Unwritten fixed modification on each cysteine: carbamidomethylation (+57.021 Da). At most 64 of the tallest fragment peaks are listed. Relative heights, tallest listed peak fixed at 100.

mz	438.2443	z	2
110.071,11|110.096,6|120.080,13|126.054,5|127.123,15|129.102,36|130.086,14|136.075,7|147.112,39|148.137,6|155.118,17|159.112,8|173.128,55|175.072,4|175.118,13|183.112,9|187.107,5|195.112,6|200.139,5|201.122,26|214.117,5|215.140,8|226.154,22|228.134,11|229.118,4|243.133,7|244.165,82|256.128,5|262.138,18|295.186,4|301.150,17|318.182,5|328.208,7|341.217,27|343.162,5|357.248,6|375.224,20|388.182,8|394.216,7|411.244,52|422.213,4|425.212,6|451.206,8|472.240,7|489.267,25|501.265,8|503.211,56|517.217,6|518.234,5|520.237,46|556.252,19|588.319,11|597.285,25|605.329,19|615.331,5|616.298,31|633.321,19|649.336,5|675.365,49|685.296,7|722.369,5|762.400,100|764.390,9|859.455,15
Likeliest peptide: ISSVNLDK (99%)
Monoisotopic mass: 874.4760 Da | Intensity explained: 39% | Cleavages seen: 6 of 7 | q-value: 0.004 | Observed mass: 874.474 Da | Stretches of unproven order: S3-V4
Annotated peaks: 762.400 y7 | 173.128 a2 | 675.365 y6 | 147.112 y1 | 129.102 y1-H2O | 201.122 b2 | 489.267 y4 | 375.224 y3 | 262.138 y2 | 301.150 int SVN | 130.086 y1-NH3 | 183.112 b2-H2O | 388.182 int SSVN | 501.265 b5 | 472.240 y4-NH3 | 343.162 int NLD

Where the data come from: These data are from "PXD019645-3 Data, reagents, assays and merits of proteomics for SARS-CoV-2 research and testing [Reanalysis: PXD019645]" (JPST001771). Conditions of this sample: material: cells. The proteins were cleaved with trypsin. The instrument in this experiment was Orbitrap Fusion Lumos.